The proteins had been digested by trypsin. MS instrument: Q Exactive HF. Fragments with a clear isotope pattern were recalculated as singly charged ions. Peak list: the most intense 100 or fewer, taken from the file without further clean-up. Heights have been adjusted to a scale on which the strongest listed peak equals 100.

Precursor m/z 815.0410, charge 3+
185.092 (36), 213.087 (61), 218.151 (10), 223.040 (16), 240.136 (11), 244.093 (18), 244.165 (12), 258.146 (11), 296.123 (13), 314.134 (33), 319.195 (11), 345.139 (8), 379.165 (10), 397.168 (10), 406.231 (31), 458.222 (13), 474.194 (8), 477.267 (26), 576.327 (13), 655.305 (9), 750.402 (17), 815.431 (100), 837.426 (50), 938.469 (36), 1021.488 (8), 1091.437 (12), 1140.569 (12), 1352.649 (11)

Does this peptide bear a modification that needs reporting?
No, there is none to report.

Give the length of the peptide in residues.
A total of 24 residues.

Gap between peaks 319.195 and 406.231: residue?
The match is serine (S): gap 87.036, residue mass 87.032.

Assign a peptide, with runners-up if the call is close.
  IGSAEFDDQQPDTTTSSSVASTAK	near certain, 99%

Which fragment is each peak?
185.092,PD-CO internal
213.087,PD internal
218.151,y2
240.136,b3-H2O
244.093,DQ internal
258.146,b3
296.123,PDT-H2O internal
314.134,PDT internal
319.195,y3
345.139,GSAE internal
406.231,y4
458.222,b5
477.267,y5
576.327,y6
750.402,y8
837.426,y9
938.469,y10
1140.569,y12
1352.649,y14

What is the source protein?
SGT1 protein (SMACR_03192, A0A8S9A196), residues 343 to 366.